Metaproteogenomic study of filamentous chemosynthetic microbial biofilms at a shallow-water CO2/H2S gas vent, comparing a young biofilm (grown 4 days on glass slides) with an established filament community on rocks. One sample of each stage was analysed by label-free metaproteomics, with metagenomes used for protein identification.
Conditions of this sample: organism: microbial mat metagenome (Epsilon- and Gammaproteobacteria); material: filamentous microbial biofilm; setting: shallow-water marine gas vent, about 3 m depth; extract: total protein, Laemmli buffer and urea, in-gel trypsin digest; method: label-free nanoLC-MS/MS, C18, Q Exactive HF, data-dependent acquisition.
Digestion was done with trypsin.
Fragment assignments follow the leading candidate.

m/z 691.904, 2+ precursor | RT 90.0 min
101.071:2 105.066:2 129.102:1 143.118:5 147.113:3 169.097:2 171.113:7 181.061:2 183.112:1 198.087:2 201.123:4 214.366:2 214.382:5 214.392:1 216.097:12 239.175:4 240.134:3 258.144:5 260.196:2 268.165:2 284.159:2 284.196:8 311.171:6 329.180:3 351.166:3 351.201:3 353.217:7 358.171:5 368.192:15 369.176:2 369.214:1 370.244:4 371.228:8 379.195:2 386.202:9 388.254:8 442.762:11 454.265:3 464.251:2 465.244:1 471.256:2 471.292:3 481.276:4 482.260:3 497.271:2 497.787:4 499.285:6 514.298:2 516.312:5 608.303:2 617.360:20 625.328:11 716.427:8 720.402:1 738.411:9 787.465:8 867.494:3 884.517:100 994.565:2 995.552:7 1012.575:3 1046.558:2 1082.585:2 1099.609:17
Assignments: 147.113 is y1 +K, 260.196 is y2 +I, 388.254 is y3 +Q, 516.312 is y4 +Q, 617.360 is y5 +T, 716.427 is y6 +V, 787.465 is y7 +A, 884.517 is y8 +P, 442.762 is y8^2, 1012.575 is y9 +Q, 1099.609 is y10 +S, 171.113 is b2 +LG, 284.196 is b3 +I, 371.228 is b4 +S, 499.285 is b5 +Q, 867.494 is b9, 995.552 is b10 +Q, 129.102 is y1-H2O, 370.244 is y3-H2O, 994.565 is y9-H2O, 497.787 is y9-H2O^2, 1082.585 is y10-NH3, 353.217 is b4-H2O, 481.276 is b5-H2O, 482.260 is b5-NH3, 143.118 is a2, 471.292 is a5, 169.097 is internal PA, 183.112 is internal IS-H2O, 198.087 is internal SQ-H2O, 201.123 is internal IS, 216.097 is internal SQ, 240.134 is internal GIS-H2O, 258.144 is internal GIS, 268.165 is internal PAV, 311.171 is internal ISQ-H2O, 329.180 is internal ISQ, 358.171 is internal TQQ, 369.214 is internal PAVT, 386.202 is internal GISQ, 471.256 is internal TQQI, 497.271 is internal PAVTQ, 625.328 is internal PAVTQQ, 101.071 is Imm-Q
Putative peptide: LGISQPAVTQQIK
Confidence: 0.99
PTMs: none | Calculated mass: 1381.7929 Da | Matched intensity: 84% | Cleavages seen: 11 of 12 | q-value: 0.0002 | Observed mass: 1381.793 Da